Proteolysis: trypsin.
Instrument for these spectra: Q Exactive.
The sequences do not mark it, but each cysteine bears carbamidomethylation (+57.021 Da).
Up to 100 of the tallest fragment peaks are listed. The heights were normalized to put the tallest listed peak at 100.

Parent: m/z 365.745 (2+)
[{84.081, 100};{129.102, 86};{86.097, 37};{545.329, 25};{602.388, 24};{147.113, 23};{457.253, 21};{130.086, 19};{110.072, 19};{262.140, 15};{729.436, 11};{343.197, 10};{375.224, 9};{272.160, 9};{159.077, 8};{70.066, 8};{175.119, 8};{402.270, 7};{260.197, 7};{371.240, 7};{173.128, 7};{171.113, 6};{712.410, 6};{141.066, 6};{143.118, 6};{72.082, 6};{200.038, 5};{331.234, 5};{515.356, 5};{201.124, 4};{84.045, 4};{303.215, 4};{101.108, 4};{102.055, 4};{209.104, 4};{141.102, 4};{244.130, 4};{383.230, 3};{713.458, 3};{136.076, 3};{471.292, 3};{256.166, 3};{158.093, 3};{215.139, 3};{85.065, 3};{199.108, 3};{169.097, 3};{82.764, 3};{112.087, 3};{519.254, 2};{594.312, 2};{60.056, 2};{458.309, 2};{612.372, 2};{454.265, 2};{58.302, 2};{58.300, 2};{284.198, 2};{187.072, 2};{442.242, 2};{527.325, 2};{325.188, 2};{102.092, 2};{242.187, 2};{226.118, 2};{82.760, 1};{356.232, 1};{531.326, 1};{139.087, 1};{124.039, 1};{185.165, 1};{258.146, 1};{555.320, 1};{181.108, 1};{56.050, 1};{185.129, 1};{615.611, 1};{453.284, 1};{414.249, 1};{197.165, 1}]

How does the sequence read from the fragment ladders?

The precursor sits at m/z 365.745 with charge 2+, so the neutral mass is 729.475 Da.

y ions: C-terminus first, starting mass water plus a proton (19.018):
y1 147.113: +128.095 = K
y2 260.197: +113.084 = L/I
y3 331.234: +71.037 = A
y4 402.270: +71.036 = A
y5 515.356: +113.086 = L/I
y6 602.388: +87.032 = S
Gap between the last y ion and the whole peptide (MH+): 128.09 = K

Answer: the peptide is KSIAALK, with calculated mass 729.475 Da. Note that the steps do not separate L from I.

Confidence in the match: near certain
Ion assignments: 84.081 -> Imm-K-17, 86.097 -> Imm-L/I, 101.108 -> a1, 129.102 -> y1-18, 130.086 -> y1-17, 147.113 -> y1, 199.108 -> b2-17, 242.187 -> y2-18, 256.166 -> internal IAA, 260.197 -> y2, 272.160 -> internal SIA, 331.234 -> y3, 343.197 -> internal SIAA, 383.230 -> b4-17, 402.270 -> y4, 453.284 -> b5-18, 454.265 -> b5-17, 471.292 -> b5, 515.356 -> y5, 602.388 -> y6